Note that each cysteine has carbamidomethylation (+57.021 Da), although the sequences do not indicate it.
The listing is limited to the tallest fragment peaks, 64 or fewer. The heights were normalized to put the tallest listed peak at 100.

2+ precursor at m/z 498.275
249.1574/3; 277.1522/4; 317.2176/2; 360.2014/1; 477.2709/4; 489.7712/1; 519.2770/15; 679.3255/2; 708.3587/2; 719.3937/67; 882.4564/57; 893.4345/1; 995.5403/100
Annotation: y3 = 317.2176, y5 = 519.2770, y6 = 719.3937, y6(2+) = 360.2014, y7 = 882.4564, b2 = 277.1522, b3 = 477.2709, b5 = 679.3255, a2 = 249.1574, parent = 995.5403
Plausible peptides:
1) IYK[Lactyl]SDGIK (fair, 75%)
Observed mass: 994.535 Da

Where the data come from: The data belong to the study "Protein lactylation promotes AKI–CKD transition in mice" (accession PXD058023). The analysed material came from Mus musculus. Sample details: material: kidney. Peptides were generated by digestion with trypsin. Mass spectrometer used: timsTOF Pro. Fragment peaks have been charge-reduced to 1+ wherever their charge could be determined.